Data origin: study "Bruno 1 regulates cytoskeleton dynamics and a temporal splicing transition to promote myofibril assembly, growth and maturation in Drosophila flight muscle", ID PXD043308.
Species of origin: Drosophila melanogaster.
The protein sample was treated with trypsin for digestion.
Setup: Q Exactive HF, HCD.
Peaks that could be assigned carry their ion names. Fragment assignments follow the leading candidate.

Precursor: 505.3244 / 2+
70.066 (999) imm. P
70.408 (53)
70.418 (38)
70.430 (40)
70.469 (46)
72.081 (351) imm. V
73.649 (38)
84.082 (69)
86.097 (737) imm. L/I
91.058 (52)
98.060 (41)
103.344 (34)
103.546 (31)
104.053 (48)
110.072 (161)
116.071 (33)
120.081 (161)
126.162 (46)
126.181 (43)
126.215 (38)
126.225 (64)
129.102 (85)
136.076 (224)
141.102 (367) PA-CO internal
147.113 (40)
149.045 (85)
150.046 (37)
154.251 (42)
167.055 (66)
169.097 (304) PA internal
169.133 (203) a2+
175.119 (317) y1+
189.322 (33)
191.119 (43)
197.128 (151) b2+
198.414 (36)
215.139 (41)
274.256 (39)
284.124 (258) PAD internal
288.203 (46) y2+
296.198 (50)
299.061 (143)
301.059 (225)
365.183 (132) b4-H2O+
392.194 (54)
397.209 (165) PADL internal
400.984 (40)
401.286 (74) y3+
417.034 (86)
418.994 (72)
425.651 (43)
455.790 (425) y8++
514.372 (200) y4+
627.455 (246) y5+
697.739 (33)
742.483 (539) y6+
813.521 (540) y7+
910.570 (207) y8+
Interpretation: VPADLILLR 90%; VPADILLLR 10%
Molecular formula: C47H84N12O12
Measured neutral mass: 1008.634 Da
Residues the ladder does not order: none